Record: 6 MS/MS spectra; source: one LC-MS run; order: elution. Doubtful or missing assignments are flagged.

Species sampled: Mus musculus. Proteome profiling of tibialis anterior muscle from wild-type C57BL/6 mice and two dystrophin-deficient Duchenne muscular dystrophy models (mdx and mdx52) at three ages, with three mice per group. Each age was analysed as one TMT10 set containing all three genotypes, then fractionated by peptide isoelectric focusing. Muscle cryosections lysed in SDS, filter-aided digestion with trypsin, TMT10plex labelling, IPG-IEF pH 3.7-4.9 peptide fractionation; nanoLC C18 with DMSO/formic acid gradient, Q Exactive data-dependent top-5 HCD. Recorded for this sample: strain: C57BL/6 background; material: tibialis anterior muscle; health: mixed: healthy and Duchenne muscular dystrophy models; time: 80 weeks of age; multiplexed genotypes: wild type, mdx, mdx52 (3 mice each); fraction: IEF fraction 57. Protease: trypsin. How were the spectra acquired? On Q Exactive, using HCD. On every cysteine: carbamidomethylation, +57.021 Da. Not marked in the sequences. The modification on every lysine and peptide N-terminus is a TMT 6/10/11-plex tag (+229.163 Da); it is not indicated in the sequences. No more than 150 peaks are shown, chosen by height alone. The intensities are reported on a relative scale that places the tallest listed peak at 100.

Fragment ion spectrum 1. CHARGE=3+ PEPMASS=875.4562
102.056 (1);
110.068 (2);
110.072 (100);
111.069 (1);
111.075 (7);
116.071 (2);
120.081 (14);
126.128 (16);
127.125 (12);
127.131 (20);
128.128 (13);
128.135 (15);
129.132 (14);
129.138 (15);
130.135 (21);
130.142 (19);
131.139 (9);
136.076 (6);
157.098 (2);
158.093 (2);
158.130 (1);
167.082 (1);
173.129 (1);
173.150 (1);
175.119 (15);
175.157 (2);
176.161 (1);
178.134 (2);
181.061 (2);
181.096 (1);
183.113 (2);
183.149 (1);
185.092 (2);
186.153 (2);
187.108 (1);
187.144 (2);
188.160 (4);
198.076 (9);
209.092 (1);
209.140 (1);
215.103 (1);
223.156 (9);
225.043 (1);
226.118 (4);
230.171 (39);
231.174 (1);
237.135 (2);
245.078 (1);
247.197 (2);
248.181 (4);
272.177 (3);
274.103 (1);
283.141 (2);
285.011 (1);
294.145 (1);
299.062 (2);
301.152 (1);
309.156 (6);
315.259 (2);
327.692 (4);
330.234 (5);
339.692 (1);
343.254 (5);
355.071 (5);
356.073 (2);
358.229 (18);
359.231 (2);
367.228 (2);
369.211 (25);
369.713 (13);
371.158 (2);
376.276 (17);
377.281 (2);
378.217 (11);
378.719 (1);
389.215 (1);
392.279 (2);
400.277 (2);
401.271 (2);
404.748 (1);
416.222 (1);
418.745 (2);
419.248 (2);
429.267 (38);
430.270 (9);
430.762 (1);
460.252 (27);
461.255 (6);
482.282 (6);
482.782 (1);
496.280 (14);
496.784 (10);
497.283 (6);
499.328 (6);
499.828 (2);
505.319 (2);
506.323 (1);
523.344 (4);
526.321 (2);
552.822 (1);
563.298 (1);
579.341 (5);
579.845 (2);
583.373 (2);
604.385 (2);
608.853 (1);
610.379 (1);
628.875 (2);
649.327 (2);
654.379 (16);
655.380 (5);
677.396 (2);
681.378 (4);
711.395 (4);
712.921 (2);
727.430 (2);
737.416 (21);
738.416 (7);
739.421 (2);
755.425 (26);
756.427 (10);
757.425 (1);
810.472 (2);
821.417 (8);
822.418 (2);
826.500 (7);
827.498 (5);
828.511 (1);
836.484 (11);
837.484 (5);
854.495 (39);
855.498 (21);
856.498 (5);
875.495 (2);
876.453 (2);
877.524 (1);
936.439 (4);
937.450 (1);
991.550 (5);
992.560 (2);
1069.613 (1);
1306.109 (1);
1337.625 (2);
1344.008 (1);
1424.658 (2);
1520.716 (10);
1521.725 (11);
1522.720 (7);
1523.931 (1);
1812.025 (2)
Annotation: 175.12 -> y1 +R; 389.22 -> y3 +AE[Methyl]; 460.25 -> y4 +A; 821.42 -> y7 +VFD; 936.44 -> y8 +D; 1520.72 -> y14; 358.23 -> b1 +Q; 429.27 -> b2 +A; 526.32 -> b3 +P; 654.38 -> b4 +Q; 755.43 -> b5 +T; 854.50 -> b6 +V; 991.55 -> b7 +H; 496.28 -> b7^2; 552.82 -> b8^2 +L; 158.09 -> y1-17; 301.15 -> y2-17; 737.42 -> b5-18; 836.48 -> b6-18; 330.23 -> a1; 401.27 -> a2; 727.43 -> a5; 826.50 -> a6; 157.10 -> internal PS-28; 167.08 -> internal PS-18; 185.09 -> internal PS; 187.11 -> internal DV-28; 209.14 -> internal VH-28; 215.10 -> internal DV; 226.12 -> internal PQ; 237.14 -> internal VH; 274.10 -> internal SGE; 371.16 -> internal PSGE; 563.30 -> internal PQTVH; 102.06 -> immonium E; 110.07 -> immonium H; 120.08 -> immonium F; 230.17 -> cleaved tag; 126.13 -> reporter; 127.13 -> reporter; 127.13 -> reporter; 128.13 -> reporter; 128.14 -> reporter; 129.13 -> reporter; 129.14 -> reporter; 130.14 -> reporter; 130.14 -> reporter; 131.14 -> reporter; 111.08 -> immonium H isotope; 231.17 -> cleaved tag isotope; 359.23 -> b1 isotope; 430.27 -> b2 isotope; 461.26 -> y4 isotope; 496.78 -> b7^2 isotope; 497.28 -> b7^2 2nd isotope; 655.38 -> b4 isotope; 738.42 -> b5-18 isotope; 739.42 -> b5-18 2nd isotope; 756.43 -> b5 isotope; 757.43 -> b5 2nd isotope; 822.42 -> y7 isotope; 827.50 -> a6 isotope; 837.48 -> b6-18 isotope; 855.50 -> b6 isotope; 856.50 -> b6 2nd isotope; 937.45 -> y8 isotope; 992.56 -> b7 isotope; 1521.73 -> y14 isotope; 1522.72 -> y14 2nd isotope
Peptide call: QAPQTVHLPSGETLDVFDAAE[Methyl]R
ID confidence: highly likely, 90%
Could also be: none found
Calculated monoisotopic mass: 2623.3445 Da
Protein's organism: Mus musculus
Order not shown by the fragments: P9-L14, V16-D18, A20-E21

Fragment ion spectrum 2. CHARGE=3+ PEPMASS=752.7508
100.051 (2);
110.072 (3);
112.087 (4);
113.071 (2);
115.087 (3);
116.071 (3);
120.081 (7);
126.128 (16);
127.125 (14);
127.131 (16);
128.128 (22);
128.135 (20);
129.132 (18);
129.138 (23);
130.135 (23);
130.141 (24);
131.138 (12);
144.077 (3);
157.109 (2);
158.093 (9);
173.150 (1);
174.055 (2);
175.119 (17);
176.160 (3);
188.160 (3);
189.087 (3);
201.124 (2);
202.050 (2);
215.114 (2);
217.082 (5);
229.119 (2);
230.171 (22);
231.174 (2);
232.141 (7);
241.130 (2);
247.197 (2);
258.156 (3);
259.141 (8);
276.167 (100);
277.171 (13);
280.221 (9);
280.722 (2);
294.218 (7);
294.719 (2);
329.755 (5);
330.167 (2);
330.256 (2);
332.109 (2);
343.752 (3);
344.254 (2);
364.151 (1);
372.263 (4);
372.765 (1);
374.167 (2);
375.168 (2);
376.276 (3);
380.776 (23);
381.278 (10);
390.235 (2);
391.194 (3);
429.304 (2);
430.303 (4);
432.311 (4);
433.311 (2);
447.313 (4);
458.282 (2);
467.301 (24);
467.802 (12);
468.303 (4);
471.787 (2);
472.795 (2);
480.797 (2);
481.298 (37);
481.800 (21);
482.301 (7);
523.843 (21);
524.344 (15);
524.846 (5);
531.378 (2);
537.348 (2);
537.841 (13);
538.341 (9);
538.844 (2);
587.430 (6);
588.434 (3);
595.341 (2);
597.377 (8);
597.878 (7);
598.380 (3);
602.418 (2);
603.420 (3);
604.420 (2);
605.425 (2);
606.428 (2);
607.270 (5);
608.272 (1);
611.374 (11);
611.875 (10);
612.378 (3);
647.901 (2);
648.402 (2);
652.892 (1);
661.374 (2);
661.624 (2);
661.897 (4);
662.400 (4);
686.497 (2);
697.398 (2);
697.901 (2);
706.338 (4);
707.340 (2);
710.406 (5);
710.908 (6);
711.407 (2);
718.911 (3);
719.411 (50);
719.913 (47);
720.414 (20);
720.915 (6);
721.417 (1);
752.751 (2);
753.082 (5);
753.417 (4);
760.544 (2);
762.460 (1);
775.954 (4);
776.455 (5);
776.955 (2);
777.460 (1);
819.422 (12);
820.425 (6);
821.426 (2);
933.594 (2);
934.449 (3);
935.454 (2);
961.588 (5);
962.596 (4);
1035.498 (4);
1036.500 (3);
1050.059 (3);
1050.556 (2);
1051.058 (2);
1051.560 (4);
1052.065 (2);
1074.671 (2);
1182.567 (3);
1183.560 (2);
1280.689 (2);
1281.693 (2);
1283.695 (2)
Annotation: 175.12 -> y1 +R; 276.17 -> y2 +T; 391.19 -> y3 +D; 607.27 -> y5 +SE; 706.34 -> y6 +V; 819.42 -> y7 +L; 934.45 -> y8 +D; 1035.50 -> y9 +T; 1182.57 -> y10 +F; 587.43 -> b1 +K; 294.22 -> b1^2; 686.50 -> b2 +V; 343.75 -> b2^2; 372.26 -> b3^2 +G; 961.59 -> b4 +W[Dioxidation]; 481.30 -> b4^2; 1074.67 -> b5 +I; 537.84 -> b5^2; 611.37 -> b6^2 +F; 661.90 -> b7^2 +T; 719.41 -> b8^2 +D; 775.95 -> b9^2 +L; 157.11 -> y1-18; 158.09 -> y1-17; 258.16 -> y2-18; 259.14 -> y2-17; 374.17 -> y3-17; 652.89 -> b7-18^2; 710.41 -> b8-18^2; 933.59 -> a4; 752.75 -> parent^3; 189.09 -> internal TD-28; 201.12 -> internal DL-28; 217.08 -> internal TD; 229.12 -> internal DL; 330.17 -> internal TDL; 332.11 -> internal SED; 364.15 -> internal FTD; 375.17 -> internal VGW[Dioxidation]; 112.09 -> immonium R-17; 120.08 -> immonium F; 230.17 -> cleaved tag; 126.13 -> reporter; 127.13 -> reporter; 127.13 -> reporter; 128.13 -> reporter; 128.14 -> reporter; 129.13 -> reporter; 129.14 -> reporter; 130.14 -> reporter; 130.14 -> reporter; 131.14 -> reporter; 231.17 -> cleaved tag isotope; 277.17 -> y2 isotope; 294.72 -> b1^2 isotope; 344.25 -> b2^2 isotope; 372.77 -> b3^2 isotope; 481.80 -> b4^2 isotope; 482.30 -> b4^2 2nd isotope; 538.34 -> b5^2 isotope; 538.84 -> b5^2 2nd isotope; 588.43 -> b1 isotope; 608.27 -> y5 isotope; 611.88 -> b6^2 isotope; 612.38 -> b6^2 2nd isotope; 662.40 -> b7^2 isotope; 707.34 -> y6 isotope; 710.91 -> b8-18^2 isotope; 711.41 -> b8-18^2 2nd isotope; 719.91 -> b8^2 isotope; 720.41 -> b8^2 2nd isotope; 720.92 -> b8^2 3rd isotope; 753.08 -> parent^3 isotope; 753.42 -> parent^3 2nd isotope; 776.46 -> b9^2 isotope; 776.96 -> b9^2 2nd isotope; 777.46 -> b9^2 3rd isotope; 820.43 -> y7 isotope; 821.43 -> y7 2nd isotope; 935.45 -> y8 isotope; 962.60 -> b4 isotope; 1036.50 -> y9 isotope
Peptide call: KVGW[Dioxidation]IFTDLVSEDTR
ID confidence: highly likely, 90%
Could also be: none found
Calculated monoisotopic mass: 2255.2203 Da
Protein's organism: Mus musculus
Order not shown by the fragments: S11-E12

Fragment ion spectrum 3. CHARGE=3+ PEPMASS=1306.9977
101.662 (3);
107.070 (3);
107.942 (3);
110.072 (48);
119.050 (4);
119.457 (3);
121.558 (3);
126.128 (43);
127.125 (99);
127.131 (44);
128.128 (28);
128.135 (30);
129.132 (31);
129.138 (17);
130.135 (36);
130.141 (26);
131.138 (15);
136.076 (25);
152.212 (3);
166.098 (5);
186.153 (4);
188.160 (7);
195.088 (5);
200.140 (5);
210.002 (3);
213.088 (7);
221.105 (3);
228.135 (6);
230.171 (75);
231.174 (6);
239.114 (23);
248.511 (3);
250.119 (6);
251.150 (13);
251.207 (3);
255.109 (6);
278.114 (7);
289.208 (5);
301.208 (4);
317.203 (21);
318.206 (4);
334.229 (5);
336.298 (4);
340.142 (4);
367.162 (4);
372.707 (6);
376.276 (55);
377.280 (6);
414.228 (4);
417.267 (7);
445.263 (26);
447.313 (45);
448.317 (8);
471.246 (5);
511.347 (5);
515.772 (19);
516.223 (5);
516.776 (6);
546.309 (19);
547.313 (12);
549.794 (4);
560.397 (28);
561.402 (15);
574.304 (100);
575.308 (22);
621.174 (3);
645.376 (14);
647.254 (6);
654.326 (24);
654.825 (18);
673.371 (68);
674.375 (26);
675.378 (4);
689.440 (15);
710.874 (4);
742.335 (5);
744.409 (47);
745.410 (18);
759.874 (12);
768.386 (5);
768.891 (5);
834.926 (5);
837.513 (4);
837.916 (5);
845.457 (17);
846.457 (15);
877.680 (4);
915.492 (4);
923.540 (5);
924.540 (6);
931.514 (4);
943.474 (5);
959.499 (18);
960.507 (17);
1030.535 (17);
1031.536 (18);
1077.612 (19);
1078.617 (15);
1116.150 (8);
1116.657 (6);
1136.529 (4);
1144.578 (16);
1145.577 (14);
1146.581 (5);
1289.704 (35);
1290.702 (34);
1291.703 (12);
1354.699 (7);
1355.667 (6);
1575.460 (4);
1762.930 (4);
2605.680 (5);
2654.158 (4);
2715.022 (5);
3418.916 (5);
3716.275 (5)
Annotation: 376.28 -> y1 +K; 447.31 -> y2 +A; 560.40 -> y3 +L; 689.44 -> y4 +E; 923.54 -> y6 +SF; 317.20 -> b1 +S; 445.26 -> b2 +Q; 574.30 -> b3 +E; 673.37 -> b4 +V; 744.41 -> b5 +A; 845.46 -> b6 +T; 959.50 -> b7 +N; 1030.54 -> b8 +A; 1144.58 -> b9 +N; 289.21 -> a1; 417.27 -> a2; 546.31 -> a3; 645.38 -> a4; 200.14 -> internal NI-28; 213.09 -> internal PD; 221.11 -> internal HT-18; 228.14 -> internal NI; 239.11 -> internal HT; 250.12 -> internal NY-28; 251.15 -> internal IH; 278.11 -> internal NY; 110.07 -> immonium H; 136.08 -> immonium Y; 230.17 -> cleaved tag; 126.13 -> reporter; 127.13 -> reporter; 127.13 -> reporter; 128.13 -> reporter; 128.14 -> reporter; 129.13 -> reporter; 129.14 -> reporter; 130.14 -> reporter; 130.14 -> reporter; 131.14 -> reporter; 231.17 -> cleaved tag isotope; 318.21 -> b1 isotope; 377.28 -> y1 isotope; 448.32 -> y2 isotope; 547.31 -> a3 isotope; 561.40 -> y3 isotope; 575.31 -> b3 isotope; 674.38 -> b4 isotope; 675.38 -> b4 2nd isotope; 745.41 -> b5 isotope; 846.46 -> b6 isotope; 924.54 -> y6 isotope; 960.51 -> b7 isotope; 1031.54 -> b8 isotope; 1145.58 -> b9 isotope; 1146.58 -> b9 2nd isotope
Peptide call: SQEVATNANYRNIIHTYN[Deamidated]M[Oxidation]LPDAMSFELAK as its M+2 isotope
ID confidence: less likely, 35%
Could also be: SQEVATNANYRN[Deamidated]IIHTYNM[Oxidation]LPDAMSFELAK as its M+2 isotope (less likely, 35%); SQEVATNANYRNIIHTYNMLPDAM[Oxidation]SFELAK as its M+3 isotope (less likely, 10%)
Protein's organism: Mus musculus

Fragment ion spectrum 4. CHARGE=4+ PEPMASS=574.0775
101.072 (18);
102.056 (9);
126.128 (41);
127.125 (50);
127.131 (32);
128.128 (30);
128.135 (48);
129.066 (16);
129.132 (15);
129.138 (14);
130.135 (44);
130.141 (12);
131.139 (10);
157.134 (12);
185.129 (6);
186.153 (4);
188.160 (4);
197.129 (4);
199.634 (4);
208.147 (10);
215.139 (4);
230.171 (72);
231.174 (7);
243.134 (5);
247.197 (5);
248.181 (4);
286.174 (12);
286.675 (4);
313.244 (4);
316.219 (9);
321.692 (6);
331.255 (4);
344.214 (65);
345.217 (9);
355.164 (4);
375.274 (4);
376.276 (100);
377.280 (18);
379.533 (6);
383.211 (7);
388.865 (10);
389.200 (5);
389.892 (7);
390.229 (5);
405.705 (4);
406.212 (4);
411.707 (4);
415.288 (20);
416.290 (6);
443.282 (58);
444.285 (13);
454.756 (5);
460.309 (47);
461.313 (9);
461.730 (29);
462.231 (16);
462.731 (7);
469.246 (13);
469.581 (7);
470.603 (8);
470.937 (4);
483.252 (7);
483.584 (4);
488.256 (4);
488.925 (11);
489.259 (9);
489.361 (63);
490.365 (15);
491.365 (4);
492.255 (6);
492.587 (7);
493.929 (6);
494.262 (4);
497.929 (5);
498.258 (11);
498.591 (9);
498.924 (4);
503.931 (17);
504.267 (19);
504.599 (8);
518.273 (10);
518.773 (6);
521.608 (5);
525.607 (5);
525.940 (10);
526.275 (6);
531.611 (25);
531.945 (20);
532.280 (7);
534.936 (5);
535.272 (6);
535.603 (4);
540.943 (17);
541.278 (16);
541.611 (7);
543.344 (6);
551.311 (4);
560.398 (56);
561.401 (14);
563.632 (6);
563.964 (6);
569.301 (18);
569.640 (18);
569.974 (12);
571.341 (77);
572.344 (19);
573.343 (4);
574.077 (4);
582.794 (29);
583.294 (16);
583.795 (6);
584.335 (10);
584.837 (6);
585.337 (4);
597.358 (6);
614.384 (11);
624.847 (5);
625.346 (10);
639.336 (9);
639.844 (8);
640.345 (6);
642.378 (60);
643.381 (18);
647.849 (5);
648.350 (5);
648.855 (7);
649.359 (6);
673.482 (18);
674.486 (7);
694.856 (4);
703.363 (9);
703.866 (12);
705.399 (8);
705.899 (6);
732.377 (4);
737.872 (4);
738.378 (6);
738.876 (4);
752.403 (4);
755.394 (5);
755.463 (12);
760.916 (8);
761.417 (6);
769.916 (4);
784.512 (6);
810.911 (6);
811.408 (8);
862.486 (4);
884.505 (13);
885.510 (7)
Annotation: 376.28 -> y1 +K; 489.36 -> y2 +L; 560.40 -> y3 +A; 673.48 -> y4 +L; 648.86 -> y9^2; 705.40 -> y10^2 +I; 769.92 -> y11^2 +E; 344.21 -> b1 +N; 443.28 -> b2 +V; 571.34 -> b3 +Q; 642.38 -> b4 +A; 755.46 -> b5 +L; 884.51 -> b6 +E; 784.51 -> y5-17; 760.92 -> y11-18^2; 625.35 -> b4-17; 316.22 -> a1; 415.29 -> a2; 543.34 -> a3; 614.38 -> a4; 574.08 -> parent^4; 157.13 -> internal AL-28; 185.13 -> internal AL; 215.14 -> internal LE-28; 243.13 -> internal LE; 101.07 -> immonium Q; 102.06 -> immonium E; 230.17 -> cleaved tag; 126.13 -> reporter; 127.13 -> reporter; 127.13 -> reporter; 128.13 -> reporter; 128.14 -> reporter; 129.13 -> reporter; 129.14 -> reporter; 130.14 -> reporter; 130.14 -> reporter; 131.14 -> reporter; 231.17 -> cleaved tag isotope; 345.22 -> b1 isotope; 377.28 -> y1 isotope; 416.29 -> a2 isotope; 444.29 -> b2 isotope; 490.37 -> y2 isotope; 491.37 -> y2 2nd isotope; 561.40 -> y3 isotope; 572.34 -> b3 isotope; 573.34 -> b3 2nd isotope; 643.38 -> b4 isotope; 649.36 -> y9^2 isotope; 674.49 -> y4 isotope; 705.90 -> y10^2 isotope; 761.42 -> y11-18^2 isotope; 885.51 -> b6 isotope
Peptide call: NVQALEIELQSQLALK with a calcium ion in place of two protons (+37.947 Da); the site is not settled
ID confidence: highly likely, 90%
Could also be: none found
Protein's organism: Homo sapiens

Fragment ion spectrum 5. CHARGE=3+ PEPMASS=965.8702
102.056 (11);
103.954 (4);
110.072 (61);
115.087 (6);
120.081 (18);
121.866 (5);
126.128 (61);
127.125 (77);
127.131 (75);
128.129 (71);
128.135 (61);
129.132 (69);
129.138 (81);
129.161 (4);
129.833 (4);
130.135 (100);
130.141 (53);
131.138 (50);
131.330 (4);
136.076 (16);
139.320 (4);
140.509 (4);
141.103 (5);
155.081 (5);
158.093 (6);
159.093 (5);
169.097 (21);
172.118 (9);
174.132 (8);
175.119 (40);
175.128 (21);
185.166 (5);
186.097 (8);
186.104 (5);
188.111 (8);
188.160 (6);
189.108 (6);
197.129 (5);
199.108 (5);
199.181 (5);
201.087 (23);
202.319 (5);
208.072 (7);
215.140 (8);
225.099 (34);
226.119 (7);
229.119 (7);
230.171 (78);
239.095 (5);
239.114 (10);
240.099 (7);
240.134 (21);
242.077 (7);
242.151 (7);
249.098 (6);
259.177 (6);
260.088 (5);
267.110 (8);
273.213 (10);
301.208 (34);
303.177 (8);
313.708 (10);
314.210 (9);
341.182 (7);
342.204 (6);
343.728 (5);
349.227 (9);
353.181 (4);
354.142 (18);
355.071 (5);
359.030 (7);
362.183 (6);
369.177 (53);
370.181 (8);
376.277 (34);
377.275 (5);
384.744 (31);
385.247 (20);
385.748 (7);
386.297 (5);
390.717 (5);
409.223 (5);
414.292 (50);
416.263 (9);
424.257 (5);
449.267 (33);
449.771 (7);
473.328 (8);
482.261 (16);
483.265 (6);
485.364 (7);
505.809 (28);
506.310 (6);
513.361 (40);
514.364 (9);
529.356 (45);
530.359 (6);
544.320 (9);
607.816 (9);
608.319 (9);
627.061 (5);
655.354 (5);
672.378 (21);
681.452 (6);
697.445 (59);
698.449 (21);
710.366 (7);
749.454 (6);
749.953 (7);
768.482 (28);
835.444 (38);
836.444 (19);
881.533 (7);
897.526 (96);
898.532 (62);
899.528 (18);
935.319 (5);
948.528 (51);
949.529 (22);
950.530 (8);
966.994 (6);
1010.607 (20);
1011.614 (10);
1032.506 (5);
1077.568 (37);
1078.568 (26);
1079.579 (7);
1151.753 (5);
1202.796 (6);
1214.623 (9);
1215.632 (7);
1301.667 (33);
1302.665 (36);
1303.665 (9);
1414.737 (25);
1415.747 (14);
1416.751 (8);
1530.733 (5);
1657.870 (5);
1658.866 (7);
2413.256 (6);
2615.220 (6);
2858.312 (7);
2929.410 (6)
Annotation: 175.12 -> y1 +R; 303.18 -> y2 +Q; 416.26 -> y3 +L; 544.32 -> y4 +Q; 672.38 -> y5 +Q; 835.44 -> y6 +Y; 948.53 -> y7 +L; 1077.57 -> y8 +E; 1214.62 -> y9 +H; 607.82 -> y9^2; 1301.67 -> y10 +S; 1414.74 -> y11 +I; 1657.87 -> y14 +SGV; 301.21 -> b1 +A; 414.29 -> b2 +L; 513.36 -> b3 +V; 697.45 -> b5 +P[Oxidation]A; 768.48 -> b6 +A; 897.53 -> b7 +E; 1010.61 -> b8 +L; 158.09 -> y1-17; 655.35 -> y5-17; 273.21 -> a1; 386.30 -> a2; 485.36 -> a3; 201.09 -> internal AE; 225.10 -> internal SH; 229.12 -> internal LD; 239.11 -> internal HE-28; 242.08 -> internal DSG-18; 242.15 -> internal QL; 249.10 -> internal HE-18; 260.09 -> internal DSG; 267.11 -> internal HE; 342.20 -> internal LLD; 354.14 -> internal SHE; 102.06 -> immonium E; 110.07 -> immonium H; 136.08 -> immonium Y; 230.17 -> cleaved tag; 126.13 -> reporter; 127.13 -> reporter; 127.13 -> reporter; 128.13 -> reporter; 128.14 -> reporter; 129.13 -> reporter; 129.14 -> reporter; 130.14 -> reporter; 130.14 -> reporter; 131.14 -> reporter; 514.36 -> b3 isotope; 608.32 -> y9^2 isotope; 698.45 -> b5 isotope; 836.44 -> y6 isotope; 898.53 -> b7 isotope; 899.53 -> b7 2nd isotope; 949.53 -> y7 isotope; 950.53 -> y7 2nd isotope; 1011.61 -> b8 isotope; 1078.57 -> y8 isotope; 1079.58 -> y8 2nd isotope; 1215.63 -> y9 isotope; 1302.67 -> y10 isotope; 1303.67 -> y10 2nd isotope; 1415.75 -> y11 isotope; 1416.75 -> y11 2nd isotope; 1658.87 -> y14 isotope
Peptide call: ALVP[Oxidation]AAELLDSGVISHELYQQLQR
ID confidence: more likely than not, 75%
Could also be: none found

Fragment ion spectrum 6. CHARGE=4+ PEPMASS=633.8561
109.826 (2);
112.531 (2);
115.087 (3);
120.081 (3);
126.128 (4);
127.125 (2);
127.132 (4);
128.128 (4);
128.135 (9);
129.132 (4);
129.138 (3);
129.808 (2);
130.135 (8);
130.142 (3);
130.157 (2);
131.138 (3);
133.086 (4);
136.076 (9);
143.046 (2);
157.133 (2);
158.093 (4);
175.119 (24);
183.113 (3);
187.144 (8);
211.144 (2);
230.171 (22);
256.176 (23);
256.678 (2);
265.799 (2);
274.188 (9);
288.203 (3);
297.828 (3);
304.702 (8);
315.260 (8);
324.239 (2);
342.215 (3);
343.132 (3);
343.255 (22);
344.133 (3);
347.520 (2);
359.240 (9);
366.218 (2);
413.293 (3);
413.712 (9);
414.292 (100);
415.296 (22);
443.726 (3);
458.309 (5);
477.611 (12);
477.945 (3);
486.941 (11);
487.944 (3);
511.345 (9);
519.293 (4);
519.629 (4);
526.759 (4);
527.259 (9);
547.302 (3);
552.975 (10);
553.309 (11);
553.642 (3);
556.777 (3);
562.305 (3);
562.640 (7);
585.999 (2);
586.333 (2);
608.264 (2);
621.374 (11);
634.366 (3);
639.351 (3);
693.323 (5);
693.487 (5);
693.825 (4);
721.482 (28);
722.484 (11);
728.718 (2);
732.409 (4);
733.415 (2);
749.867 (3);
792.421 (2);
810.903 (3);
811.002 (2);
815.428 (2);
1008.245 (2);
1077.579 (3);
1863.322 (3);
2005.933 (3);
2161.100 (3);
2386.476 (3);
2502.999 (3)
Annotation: 175.12 -> y1 +R; 288.20 -> y2 +L; 359.24 -> y3 +A; 458.31 -> y4 +V; 621.37 -> y5 +Y; 556.78 -> y9^2; 693.32 -> y12^2 +SGE; 749.87 -> y13^2 +L; 343.26 -> b1 +L; 414.29 -> b2 +A; 511.35 -> b3 +P; 721.48 -> b5 +PL; 158.09 -> y1-17; 342.22 -> y3-17; 732.41 -> y6-17; 315.26 -> a1; 693.49 -> a5; 211.14 -> internal PL; 136.08 -> immonium Y; 230.17 -> cleaved tag; 126.13 -> reporter; 127.13 -> reporter; 127.13 -> reporter; 128.13 -> reporter; 128.14 -> reporter; 129.13 -> reporter; 129.14 -> reporter; 130.14 -> reporter; 130.14 -> reporter; 131.14 -> reporter; 415.30 -> b2 isotope; 693.83 -> y12^2 isotope; 722.48 -> b5 isotope; 733.42 -> y6-17 isotope
Peptide call: LAPPLVTLLSGEPEVQYVALR with a calcium ion in place of two protons (+37.947 Da); the site is not settled
ID confidence: highly likely, 90%
Could also be: none found
Protein's organism: Mus musculus